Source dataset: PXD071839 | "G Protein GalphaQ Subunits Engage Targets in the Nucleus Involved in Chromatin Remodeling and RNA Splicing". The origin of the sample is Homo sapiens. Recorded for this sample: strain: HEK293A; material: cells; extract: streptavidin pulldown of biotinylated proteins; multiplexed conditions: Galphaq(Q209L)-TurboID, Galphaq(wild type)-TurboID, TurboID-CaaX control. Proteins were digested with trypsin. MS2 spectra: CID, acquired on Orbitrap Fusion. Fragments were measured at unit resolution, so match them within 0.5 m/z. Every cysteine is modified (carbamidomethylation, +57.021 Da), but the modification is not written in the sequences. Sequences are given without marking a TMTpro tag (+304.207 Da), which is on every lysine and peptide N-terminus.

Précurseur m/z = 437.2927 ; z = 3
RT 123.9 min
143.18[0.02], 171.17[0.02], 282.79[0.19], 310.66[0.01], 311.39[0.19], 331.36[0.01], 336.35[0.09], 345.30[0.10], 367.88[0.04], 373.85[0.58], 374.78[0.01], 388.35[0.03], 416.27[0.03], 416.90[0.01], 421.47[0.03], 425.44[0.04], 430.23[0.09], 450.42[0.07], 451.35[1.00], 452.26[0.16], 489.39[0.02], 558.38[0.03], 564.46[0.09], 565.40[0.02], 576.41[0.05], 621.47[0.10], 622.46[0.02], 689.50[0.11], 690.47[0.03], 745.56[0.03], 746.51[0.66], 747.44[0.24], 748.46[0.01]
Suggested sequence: LASLGLK (high); GTIIGIK (very low)
Formula: C48[13C]14H110N10[15N]4O15; Error: -4.8 ppm; Cleavages seen: 5 of 6; Neutral mass: 1308.856 Da
Labelled peaks (first sequence):
143.18[0.02] ?, 171.17[0.02] ?, 282.79[0.19] y2++, 310.66[0.01] ?, 311.39[0.19] y3++, 331.36[0.01] ?, 336.35[0.09] b4-H2O++, 345.30[0.10] b4++, 367.88[0.04] y4++, 373.85[0.58] b5++, 374.78[0.01] ?, 388.35[0.03] ?, 416.27[0.03] ?, 416.90[0.01] ?, 421.47[0.03] b6-H2O++, 425.44[0.04] ?, 430.23[0.09] b6++, 450.42[0.07] ?, 451.35[1.00] y1, 452.26[0.16] y1 iso1, 489.39[0.02] b2, 558.38[0.03] b3-H2O, 564.46[0.09] y2, 565.40[0.02] y2 iso1, 576.41[0.05] b3, 621.47[0.10] y3, 622.46[0.02] y3 iso1, 689.50[0.11] b4, 690.47[0.03] b4 iso1, 745.56[0.03] ?, 746.51[0.66] b5, 747.44[0.24] b5 iso1, 748.46[0.01] ?